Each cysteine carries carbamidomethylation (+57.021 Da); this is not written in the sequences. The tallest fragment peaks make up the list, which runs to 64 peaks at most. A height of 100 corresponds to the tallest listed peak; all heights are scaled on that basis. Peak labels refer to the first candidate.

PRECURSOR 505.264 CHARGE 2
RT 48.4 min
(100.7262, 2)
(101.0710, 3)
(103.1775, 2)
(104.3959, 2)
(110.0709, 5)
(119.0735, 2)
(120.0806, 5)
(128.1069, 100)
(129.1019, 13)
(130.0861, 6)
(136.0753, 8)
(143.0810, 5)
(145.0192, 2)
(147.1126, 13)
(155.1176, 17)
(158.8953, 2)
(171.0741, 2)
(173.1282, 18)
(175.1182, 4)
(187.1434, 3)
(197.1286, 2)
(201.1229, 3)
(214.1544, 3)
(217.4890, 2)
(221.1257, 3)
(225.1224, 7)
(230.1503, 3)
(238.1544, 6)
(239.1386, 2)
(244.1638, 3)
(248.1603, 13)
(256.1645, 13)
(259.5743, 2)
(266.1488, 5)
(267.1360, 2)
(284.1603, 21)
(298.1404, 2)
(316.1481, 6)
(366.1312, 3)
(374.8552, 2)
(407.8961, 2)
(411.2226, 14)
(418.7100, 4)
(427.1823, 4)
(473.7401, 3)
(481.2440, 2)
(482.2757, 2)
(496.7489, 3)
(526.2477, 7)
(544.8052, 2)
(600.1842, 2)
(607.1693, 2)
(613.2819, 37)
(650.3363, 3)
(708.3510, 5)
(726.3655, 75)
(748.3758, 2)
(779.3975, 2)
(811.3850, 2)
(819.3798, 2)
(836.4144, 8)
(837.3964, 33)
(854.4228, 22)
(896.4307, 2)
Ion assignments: 101.0710 Imm-Q, 128.1069 a1+, 129.1019 y1-H2O+, 130.0861 y1-NH3+, 136.0753 Imm-Y, 147.1126 y1+, 173.1282 LS-CO internal, 201.1229 LS internal, 230.1503 y2-H2O+, 248.1603 y2+, 256.1645 a2+, 266.1488 b2-H2O+, 267.1360 b2-NH3+, 284.1603 b2+, 298.1404 y5-H2O++, 316.1481 LSD internal, 366.1312 SDY internal, 411.2226 y3+, 418.7100 y7-H2O++, 496.7489 p-NH3++, 526.2477 y4+, 613.2819 y5+, 708.3510 y6-H2O+, 726.3655 y6+, 836.4144 y7-H2O+, 837.3964 y7-NH3+, 854.4228 y7+
Peptide: (ac)-IQLSDYTK
Confidence: very strong, 99%
Molecular formula: C45H72N10O16
Calculated monoisotopic mass: 1008.5128 Da
Share of listed intensity explained: 79%
Bonds covered: 7 of 7
Organism: Homo sapiens
Measured neutral mass: 1008.513 Da
Stretches of unproven order: none

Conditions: The biological source of the sample is Homo sapiens. Protease: trypsin. Peptide fragmentation: HCD.